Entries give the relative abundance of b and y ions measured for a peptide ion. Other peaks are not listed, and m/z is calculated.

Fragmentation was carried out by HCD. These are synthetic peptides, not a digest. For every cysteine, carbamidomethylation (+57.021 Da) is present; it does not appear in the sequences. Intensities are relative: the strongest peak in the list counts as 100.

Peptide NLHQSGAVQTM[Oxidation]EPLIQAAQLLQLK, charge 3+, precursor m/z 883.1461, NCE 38
147.113 30 y(1)
228.134 24 b(2)
260.197 34 y(2)
354.675 3 b(7)²⁺
365.193 62 b(3)
388.255 35 y(3)
404.209 9 b(8)²⁺
407.263 8 y(7)²⁺
468.238 9 b(9)²⁺
493.252 50 b(4)
501.340 46 y(4)
518.762 11 b(10)²⁺
580.284 35 b(5)
592.280 6 b(11)²⁺
614.424 29 y(5)
637.305 23 b(6)
656.801 5 b(12)²⁺
668.422 5 y(12)²⁺
708.342 100 b(7)
742.482 15 y(6)
807.411 78 b(8)
813.519 33 y(7)
884.556 38 y(8)
935.469 38 b(9)
1012.615 34 y(9)
1036.517 10 b(10)
1125.699 25 y(10)
1183.552 5 b(11)
1238.783 4 y(11)
1312.595 15 b(12)
1335.836 26 y(12)
1464.878 4 y(13)

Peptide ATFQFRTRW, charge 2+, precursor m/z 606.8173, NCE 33
173.092 48 b(2)
205.097 25 y(1)
320.160 4 b(3)
361.198 13 y(2)
383.211 8 y(5)²⁺
447.241 10 y(6)²⁺
448.219 10 b(4)
462.246 33 y(3)
504.772 100 b(8)²⁺
520.775 21 y(7)²⁺
571.299 11 y(8)²⁺
751.389 15 b(6)
765.415 5 y(5)
852.436 10 b(7)
1040.542 5 y(7)

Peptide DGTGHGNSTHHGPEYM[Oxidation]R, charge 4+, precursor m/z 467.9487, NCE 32
173.056 19 b(2)
175.119 39 y(1)
322.154 21 y(2)
356.160 15 y(5)²⁺
384.671 15 y(6)²⁺
453.200 74 y(7)²⁺
485.218 58 y(3)
513.557 46 y(13)³⁺
521.730 25 y(8)²⁺
532.564 43 y(14)³⁺
566.246 41 y(15)³⁺
585.253 51 y(16)³⁺
614.260 23 y(4)
701.302 59 y(12)²⁺
711.313 27 y(5)
768.334 100 y(6)
769.831 15 y(13)²⁺
774.317 15 b(15)²⁺
905.393 22 y(7)

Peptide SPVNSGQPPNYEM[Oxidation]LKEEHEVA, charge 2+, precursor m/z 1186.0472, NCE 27
185.092 6 b(2)
284.160 6 b(3)
398.203 17 b(4)
455.225 14 y(4)
485.235 13 b(5)
542.257 12 b(6)
584.267 8 y(5)
670.315 100 b(7)
713.310 7 y(6)
767.368 6 b(8)
841.405 10 y(7)
851.393 41 y(14)²⁺
943.933 4 y(16)²⁺
954.489 4 y(8)
978.464 4 b(10)
987.449 9 y(17)²⁺
1027.468 10 b(18)²⁺
1044.471 17 y(18)²⁺
1091.989 35 b(19)²⁺
1094.005 5 y(19)²⁺
1101.525 9 y(9)
1141.523 52 b(20)²⁺
1141.527 52 b(11)
1142.531 8 y(20)²⁺
1230.567 5 y(10)
1270.570 4 b(12)
1604.726 10 y(13)
1658.784 4 b(15)
1701.779 68 y(14)

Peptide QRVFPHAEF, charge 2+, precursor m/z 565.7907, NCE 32
166.086 9 y(1)
266.156 4 b(4)²⁺
285.167 7 b(2)
295.129 1 y(2)
314.682 15 b(5)²⁺
383.211 100 b(6)²⁺
384.235 4 b(3)
418.730 43 b(7)²⁺
483.251 36 b(8)²⁺
503.225 6 y(4)
531.304 56 b(4)
600.278 8 y(5)
628.357 15 b(5)
765.415 23 b(6)
836.453 5 b(7)

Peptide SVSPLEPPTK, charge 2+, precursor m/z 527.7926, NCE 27
147.113 3 y(1)
187.108 36 b(2)
248.160 1 y(2)
274.140 18 b(3)
342.700 1 y(6)²⁺
345.213 1 y(3)
371.193 1 b(4)
391.226 75 y(7)²⁺
434.742 100 y(8)²⁺
442.266 40 y(4)
484.277 1 b(5)
571.309 10 y(5)
613.319 2 b(6)
684.393 14 y(6)
781.445 46 y(7)
868.477 53 y(8)

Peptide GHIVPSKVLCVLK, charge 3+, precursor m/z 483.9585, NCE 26
147.113 24 y(1)
195.088 90 b(2)
260.197 5 y(2)
308.172 48 b(3)
359.265 5 y(3)
360.214 5 b(7)²⁺
366.228 12 y(6)²⁺
407.240 60 b(4)
409.748 19 b(8)²⁺
430.275 7 y(7)²⁺
473.791 14 y(8)²⁺
519.296 27 y(4)
522.318 100 y(9)²⁺
546.305 14 b(10)²⁺
571.852 47 y(10)²⁺
591.325 25 b(6)
595.839 16 b(11)²⁺
628.394 49 y(11)²⁺
632.380 68 y(5)
719.420 13 b(7)
731.448 52 y(6)
859.543 6 y(7)
946.575 8 y(8)
1043.628 21 y(9)

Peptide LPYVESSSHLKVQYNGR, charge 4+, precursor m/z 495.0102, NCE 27
175.119 3 y(1)
211.144 11 b(2)
372.209 7 y(9)³⁺
430.230 2 y(11)³⁺
459.241 15 y(12)³⁺
502.255 7 y(13)³⁺
509.247 9 y(4)
535.278 37 y(14)³⁺
557.809 7 y(9)²⁺
589.632 47 y(15)³⁺
601.325 9 y(10)²⁺
621.983 100 y(16)³⁺
637.305 3 y(5)
644.841 12 y(11)²⁺
688.357 26 y(12)²⁺
689.350 3 b(6)
736.374 8 y(6)
752.879 63 y(13)²⁺
802.413 39 y(14)²⁺
864.469 3 y(7)
883.945 15 y(15)²⁺

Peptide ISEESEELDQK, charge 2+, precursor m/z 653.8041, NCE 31
147.113 26 y(1)
201.123 53 b(2)
275.171 46 y(2)
330.166 8 b(3)
390.198 36 y(3)
459.209 12 b(4)
503.282 30 y(4)
597.262 4 y(10)²⁺
632.325 34 y(5)
761.368 25 y(6)
804.326 6 b(7)
848.400 73 y(7)
977.442 51 y(8)
1106.485 56 y(9)
1193.517 100 y(10)